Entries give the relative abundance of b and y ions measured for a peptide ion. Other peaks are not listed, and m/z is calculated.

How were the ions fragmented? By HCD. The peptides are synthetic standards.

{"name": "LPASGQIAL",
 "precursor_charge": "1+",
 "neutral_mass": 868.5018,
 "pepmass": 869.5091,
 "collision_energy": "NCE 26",
 "Mz": [667.3774, 554.2933, 738.4145, 756.4250, 369.2133, 588.3351, 211.1441, 426.2347, 282.1812, 659.3723, 444.2816, 316.2231, 203.1390, 501.3031],
 "rel": [1.00, 0.77, 0.65, 0.28, 0.08, 0.07, 0.05, 0.04, 0.04, 0.03, 0.03, 0.02, 0.01, 0.01],
 "ion": ["b7", "b6", "b8", "y8", "b4", "y6", "b2", "b5", "b3", "y7", "y4", "y3", "y2", "y5"]}

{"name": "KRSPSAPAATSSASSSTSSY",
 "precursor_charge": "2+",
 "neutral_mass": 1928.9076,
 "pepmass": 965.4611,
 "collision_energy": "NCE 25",
 "Mz": [874.9241, 831.4081, 787.8921, 627.3573, 737.3682, 1303.5648, 901.4136, 967.5320, 1054.5640, 631.2570, 795.4471, 372.2354, 718.2890, 650.3362, 693.8522, 285.2033, 1064.4379, 544.2249],
 "rel": [1.00, 0.87, 0.57, 0.41, 0.24, 0.18, 0.18, 0.15, 0.13, 0.10, 0.10, 0.10, 0.10, 0.09, 0.09, 0.08, 0.08, 0.07],
 "ion": ["b19(2+)", "b18(2+)", "b17(2+)", "b6", "b16(2+)", "y14", "y19(2+)", "b10", "b11", "y6", "b8", "b3", "y7", "b14(2+)", "b15(2+)", "b2", "y11", "y5"]}

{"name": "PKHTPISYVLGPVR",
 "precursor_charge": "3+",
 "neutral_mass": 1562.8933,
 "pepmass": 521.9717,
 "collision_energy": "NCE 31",
 "Mz": [541.3456, 428.2616, 640.4141, 371.2401, 462.7505, 890.5094, 924.4938, 512.2847, 803.4774, 175.1190, 1023.5622, 464.2616, 271.1765, 186.1237, 381.2189, 337.7029, 226.1550, 674.3984, 761.4304, 568.8268, 550.8268, 274.1874, 363.2139, 281.1608, 320.7107, 214.6344, 1003.5935, 733.9276, 1100.6462],
 "rel": [1.00, 0.90, 0.24, 0.18, 0.13, 0.13, 0.11, 0.11, 0.10, 0.09, 0.08, 0.05, 0.05, 0.05, 0.04, 0.04, 0.04, 0.03, 0.03, 0.02, 0.01, 0.01, 0.01, 0.01, 0.01, 0.01, 0.01, 0.01, 0.01],
 "ion": ["y5", "y4", "y6", "y3", "b8(2+)", "y8", "b8", "b9(2+)", "y7", "y1", "b9", "b4", "y5(2+)", "y3(2+)", "b7(2+)", "b6(2+)", "b2", "b6", "b7", "b10(2+)", "y10(2+)", "y2", "b3", "b5(2+)", "y6(2+)", "y4(2+)", "y9", "y13(2+)", "y10"]}

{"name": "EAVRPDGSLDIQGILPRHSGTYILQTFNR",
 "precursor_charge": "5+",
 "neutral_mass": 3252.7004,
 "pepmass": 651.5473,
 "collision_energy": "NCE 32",
 "Mz": [665.3365, 537.2780, 778.4206, 436.2303, 175.1190, 1040.5007, 289.1619, 845.4446, 987.0394, 891.5047, 812.3897, 788.4083, 901.9866, 527.7877, 669.8361, 201.0870, 520.7540, 777.0852, 577.2960, 668.3362, 1054.5680, 389.7140, 1051.0687, 639.3549, 333.1719, 1153.5848, 456.2565, 277.1583, 658.3621, 269.1426, 726.3781, 734.0538, 218.6188, 701.0482, 700.3713, 606.8222, 553.3093],
 "rel": [1.00, 0.99, 0.53, 0.41, 0.25, 0.20, 0.16, 0.16, 0.14, 0.10, 0.09, 0.09, 0.09, 0.08, 0.07, 0.07, 0.07, 0.06, 0.06, 0.06, 0.06, 0.05, 0.05, 0.05, 0.05, 0.05, 0.04, 0.04, 0.04, 0.04, 0.03, 0.03, 0.03, 0.03, 0.03, 0.03, 0.02],
 "ion": ["y5", "y4", "y6", "y3", "y1", "b10", "y2", "y14(2+)", "y17(2+)", "y7", "b8", "b22(3+)", "y15(2+)", "y8(2+)", "b13(2+)", "b2", "b10(2+)", "y20(3+)", "b11(2+)", "b6", "y8", "y6(2+)", "y18(2+)", "y16(3+)", "y5(2+)", "b11", "b4", "b5(2+)", "y17(3+)", "y4(2+)", "b14(2+)", "b21(3+)", "y3(2+)", "y18(3+)", "b20(3+)", "y10(2+)", "b5"]}

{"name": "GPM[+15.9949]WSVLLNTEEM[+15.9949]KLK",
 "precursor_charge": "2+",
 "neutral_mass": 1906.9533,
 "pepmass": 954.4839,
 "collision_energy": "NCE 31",
 "Mz": [1121.5870, 1234.6711, 1420.7716, 147.1128, 1008.5031, 302.1169, 1333.7396, 894.4601, 488.1962, 1606.8510, 155.0815, 674.2966, 575.2283, 900.4648, 787.3807, 664.3698],
 "rel": [1.00, 0.99, 0.88, 0.83, 0.80, 0.73, 0.49, 0.45, 0.42, 0.40, 0.28, 0.28, 0.28, 0.24, 0.21, 0.20],
 "ion": ["y9", "y10", "y12", "y1", "y8", "b3", "y11", "y7", "b4", "y13", "b2", "b6", "b5", "b8", "b7", "y5"]}

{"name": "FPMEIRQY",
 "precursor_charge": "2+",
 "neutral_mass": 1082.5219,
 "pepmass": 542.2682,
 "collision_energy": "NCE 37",
 "Mz": [839.4080, 708.3675, 579.3250, 936.4608, 468.7340, 182.0812, 466.2408, 245.1284, 310.1397, 505.2115, 774.3967, 387.7020, 376.1689],
 "rel": [1.00, 0.63, 0.36, 0.31, 0.22, 0.09, 0.08, 0.07, 0.03, 0.02, 0.02, 0.01, 0.01],
 "ion": ["y6", "y5", "y4", "y7", "y7(2+)", "y1", "y3", "b2", "y2", "b4", "b6", "b6(2+)", "b3"]}

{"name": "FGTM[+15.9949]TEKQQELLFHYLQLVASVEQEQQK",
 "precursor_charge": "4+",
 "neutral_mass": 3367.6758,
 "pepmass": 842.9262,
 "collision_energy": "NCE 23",
 "Mz": [789.3737, 1112.5590, 1056.0170, 704.3470, 1046.5112, 975.4742, 742.0417, 775.0646, 660.3311, 1162.0931, 888.4421, 798.7436, 523.7593, 532.2725, 1197.6117, 488.2407, 444.7247, 403.2299, 275.1714, 147.1128, 1241.1278, 991.9877, 573.2935, 395.1905, 661.6609, 989.4916, 1145.5797, 750.4069, 831.9385, 935.4456, 1074.8640, 946.4775, 853.9140, 598.7662, 330.6692, 655.3083, 711.8503, 693.8648],
 "rel": [1.00, 0.86, 0.69, 0.63, 0.53, 0.48, 0.38, 0.36, 0.35, 0.32, 0.21, 0.21, 0.19, 0.19, 0.17, 0.16, 0.14, 0.12, 0.11, 0.11, 0.11, 0.11, 0.08, 0.07, 0.06, 0.06, 0.06, 0.06, 0.04, 0.03, 0.03, 0.03, 0.03, 0.03, 0.03, 0.03, 0.02, 0.02],
 "ion": ["y6", "b18(2+)", "b17(2+)", "b17(3+)", "y9", "y8", "b18(3+)", "b19(3+)", "y5", "b19(2+)", "y7", "b20(3+)", "y9(2+)", "y4", "b20(2+)", "y8(2+)", "y7(2+)", "y3", "y2", "y1", "b21(2+)", "b16(2+)", "y10(2+)", "y6(2+)", "b16(3+)", "b25(3+)", "y10", "y13(2+)", "y14(2+)", "b15(2+)", "b27(3+)", "b24(3+)", "b14(2+)", "b10(2+)", "y5(2+)", "b11(2+)", "b12(2+)", "y12(2+)"]}

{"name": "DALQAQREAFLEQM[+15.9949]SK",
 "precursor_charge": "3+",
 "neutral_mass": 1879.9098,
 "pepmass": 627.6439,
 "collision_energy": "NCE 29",
 "Mz": [727.3588, 791.3881, 847.9302, 751.3655, 638.2814, 187.0713, 627.8110, 691.8403, 983.4905, 898.4339, 300.1554, 1130.5588, 509.2388, 750.8757, 456.7303, 381.1802, 428.2140, 234.1448, 376.1864, 912.4534, 485.2391, 147.1128, 499.2511, 969.4710, 565.7831, 449.7206, 392.2090, 686.8464, 883.4487, 1098.5135],
 "rel": [1.00, 0.93, 0.40, 0.34, 0.34, 0.30, 0.27, 0.23, 0.22, 0.20, 0.17, 0.17, 0.12, 0.11, 0.09, 0.06, 0.06, 0.06, 0.05, 0.05, 0.04, 0.04, 0.04, 0.03, 0.03, 0.03, 0.02, 0.02, 0.02, 0.02],
 "ion": ["y12(2+)", "y13(2+)", "y14(2+)", "y6", "y5", "b2", "y10(2+)", "y11(2+)", "b9", "y7", "b3", "b10", "y4", "b13(2+)", "b8(2+)", "y3", "b4", "y2", "y6(2+)", "b8", "y8(2+)", "y1", "b5", "y8", "b10(2+)", "y7(2+)", "b7(2+)", "b12(2+)", "y15(2+)", "y9"]}

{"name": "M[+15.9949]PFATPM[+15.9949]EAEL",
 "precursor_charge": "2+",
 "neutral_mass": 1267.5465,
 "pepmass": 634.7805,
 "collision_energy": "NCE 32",
 "Mz": [564.2487, 937.3794, 132.1019, 808.3368, 245.0954],
 "rel": [1.00, 0.64, 0.62, 0.48, 0.33],
 "ion": ["b5", "b8", "y1", "b7", "b2"]}

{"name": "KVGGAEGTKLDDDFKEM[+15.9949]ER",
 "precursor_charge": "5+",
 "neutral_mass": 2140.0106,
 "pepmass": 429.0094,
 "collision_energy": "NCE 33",
 "Mz": [175.1190, 428.2051, 342.2136, 580.2396, 413.2507, 354.6709, 657.2875, 485.7186, 600.7455, 451.1969, 708.3345, 304.1616, 533.9155, 586.3013, 481.2258, 285.1921, 228.1707, 391.2033, 721.3350],
 "rel": [1.00, 0.52, 0.52, 0.51, 0.45, 0.32, 0.16, 0.16, 0.14, 0.14, 0.12, 0.12, 0.09, 0.06, 0.05, 0.05, 0.04, 0.03, 0.03],
 "ion": ["y1", "y6(2+)", "b4", "y4", "b5", "y5(2+)", "y10(2+)", "y7(2+)", "y9(2+)", "y3", "y5", "y2", "y13(3+)", "b12(2+)", "y11(3+)", "b3", "b2", "b12(3+)", "y11(2+)"]}

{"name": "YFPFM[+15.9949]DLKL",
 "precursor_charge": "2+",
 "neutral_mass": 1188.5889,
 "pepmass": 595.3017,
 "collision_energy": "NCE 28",
 "Mz": [879.4645, 440.2359, 311.1390, 513.7701, 782.4117, 373.2809, 635.3433, 260.1969, 1026.5328, 132.1019, 488.3079, 930.4066, 817.3225, 391.7095],
 "rel": [1.00, 0.92, 0.19, 0.08, 0.07, 0.07, 0.05, 0.04, 0.03, 0.02, 0.02, 0.01, 0.01, 0.01],
 "ion": ["y7", "y7(2+)", "b2", "y8(2+)", "y6", "y3", "y5", "y2", "y8", "y1", "y4", "b7", "b6", "y6(2+)"]}

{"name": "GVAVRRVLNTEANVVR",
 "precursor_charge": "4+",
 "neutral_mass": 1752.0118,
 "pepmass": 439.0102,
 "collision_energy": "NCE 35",
 "Mz": [598.3489, 274.1874, 483.3038, 175.1190, 487.2987, 533.8276, 373.2558, 558.3358, 690.8890, 633.8675, 157.0972, 532.9813, 426.2823, 228.1343, 320.2061, 369.7403, 187.1315, 687.3784, 526.9740, 508.2802, 557.8144, 244.1530, 327.2027],
 "rel": [1.00, 0.93, 0.74, 0.73, 0.66, 0.56, 0.51, 0.51, 0.33, 0.26, 0.16, 0.13, 0.10, 0.07, 0.05, 0.03, 0.03, 0.03, 0.02, 0.02, 0.01, 0.01, 0.01],
 "ion": ["b11(2+)", "y2", "b5", "y1", "y4", "b10(2+)", "y3", "y5", "b13(2+)", "b12(2+)", "b2", "y14(3+)", "b8(2+)", "b3", "b6(2+)", "b7(2+)", "y3(2+)", "y6", "b15(3+)", "y9(2+)", "y10(2+)", "y4(2+)", "b4"]}

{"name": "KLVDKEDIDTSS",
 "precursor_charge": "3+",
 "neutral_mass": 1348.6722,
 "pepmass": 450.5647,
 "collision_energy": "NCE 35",
 "Mz": [106.0499, 193.0819, 528.7822, 414.7267, 341.2547, 456.2816, 242.1863, 828.4462, 471.2687, 584.3766, 579.3060, 941.5302, 622.8221, 357.2133, 1056.5571, 713.4192],
 "rel": [1.00, 0.15, 0.13, 0.12, 0.12, 0.10, 0.08, 0.07, 0.06, 0.03, 0.02, 0.02, 0.02, 0.02, 0.02, 0.02],
 "ion": ["y1", "y2", "b9(2+)", "b7(2+)", "b3", "b4", "b2", "b7", "b8(2+)", "b5", "b10(2+)", "b8", "b11(2+)", "b6(2+)", "b9", "b6"]}

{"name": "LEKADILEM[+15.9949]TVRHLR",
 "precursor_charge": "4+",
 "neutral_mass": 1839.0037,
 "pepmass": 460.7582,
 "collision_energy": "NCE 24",
 "Mz": [529.2822, 585.8242, 670.3770, 576.3138, 464.7609, 533.2996, 557.2930, 530.2732, 390.8853, 735.3983, 279.1501, 642.3663, 243.1339, 456.7555, 335.6921, 699.8798, 175.1190, 391.2432, 783.4611, 353.1906, 392.2342, 428.5799, 340.7194, 442.2660, 425.2619, 261.1646, 371.2289, 912.5037, 466.9222, 291.1852, 310.1764],
 "rel": [1.00, 0.55, 0.35, 0.29, 0.22, 0.22, 0.18, 0.17, 0.15, 0.10, 0.07, 0.07, 0.06, 0.05, 0.05, 0.04, 0.03, 0.03, 0.03, 0.02, 0.02, 0.02, 0.02, 0.01, 0.01, 0.01, 0.01, 0.01, 0.01, 0.01, 0.01],
 "ion": ["y8(2+)", "y9(2+)", "b6", "y14(3+)", "y7(2+)", "y13(3+)", "b5", "b9(2+)", "y9(3+)", "y12(2+)", "b5(2+)", "y10(2+)", "b2", "b8(2+)", "b6(2+)", "y11(2+)", "y1", "y6(2+)", "b7", "y8(3+)", "b7(2+)", "y10(3+)", "y5(2+)", "b4", "y3", "y6(3+)", "b3", "b8", "y11(3+)", "y4(2+)", "y7(3+)"]}